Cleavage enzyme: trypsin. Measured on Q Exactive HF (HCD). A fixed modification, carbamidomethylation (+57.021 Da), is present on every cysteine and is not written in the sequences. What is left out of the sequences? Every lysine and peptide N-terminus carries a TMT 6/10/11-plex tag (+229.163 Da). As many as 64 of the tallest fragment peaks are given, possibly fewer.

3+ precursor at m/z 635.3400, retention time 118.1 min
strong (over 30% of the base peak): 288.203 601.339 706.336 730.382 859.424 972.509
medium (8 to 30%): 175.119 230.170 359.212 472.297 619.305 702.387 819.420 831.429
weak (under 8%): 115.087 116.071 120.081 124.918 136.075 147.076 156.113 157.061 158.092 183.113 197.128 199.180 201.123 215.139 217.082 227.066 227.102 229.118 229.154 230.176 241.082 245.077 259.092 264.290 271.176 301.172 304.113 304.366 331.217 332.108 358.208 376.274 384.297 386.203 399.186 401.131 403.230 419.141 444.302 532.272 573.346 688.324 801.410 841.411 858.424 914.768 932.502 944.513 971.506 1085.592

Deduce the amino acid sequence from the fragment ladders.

Charge 3+ and m/z 635.3400 put the neutral mass of the precursor at 1902.998 Da.

y-ion series, C-terminus onward, starting at 19.018 (water plus a proton):
y1 175.119: +156.101 = R
y2 288.203: +113.084 = L/I
y3 403.230: +115.027 = D
y4 532.272: +129.042 = E
y5 619.305: +87.033 = S
y6 706.336: +87.031 = S
y7 819.420: +113.084 = L/I
y8 932.502: +113.082 = L/I
From the final y ion to the full peptide (MH+): 971.50 = a gap (residues unknown)

b-ion series, N-terminus onward, starting at 1.007 (a proton):
b1 359.212: +358.205 = E with the terminal +229.16
b2 472.297: +113.085 = L/I
b3 601.339: +129.042 = E
b4 730.382: +129.043 = E
b5 859.424: +129.042 = E
b6 972.509: +113.085 = L/I
b7 1085.592: +113.083 = L/I

The match is the peptide ELEEELLLSSEDLR. Its calculated mass is 1902.999 Da. Note that the steps do not separate L from I.

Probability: 99%
Marked peaks: y1-NH3+ at 158.092 | y1+ at 175.119 | int(LS-H2O) at 183.113 | int(LS) at 201.123 | int(SE) at 217.082 | int(ED-H2O) at 227.066 | int(DL) at 229.118 | tag ion at 230.170 | int(EE-H2O) at 241.082 | int(ED) at 245.077 | int(EE) at 259.092 | y2-NH3+ at 271.176 | y2+ at 288.203 | int(SSE) at 304.113 | a1+ at 331.217 | int(SED) at 332.108 | b1+ at 359.212 | y3-NH3+ at 386.203 | y3+ at 403.230 | int(SSED) at 419.141 | a2+ at 444.302 | b2+ at 472.297 | y4+ at 532.272 | a3+ at 573.346 | b3+ at 601.339 | y5+ at 619.305 | y6-H2O+ at 688.324 | a4+ at 702.387 | y6+ at 706.336 | b4+ at 730.382 | y7-H2O+ at 801.410 | y7+ at 819.420 | a5+ at 831.429 | b5-H2O+ at 841.411 | b5+ at 859.424 | y8+ at 932.502 | a6+ at 944.513 | b6+ at 972.509 | b7+ at 1085.592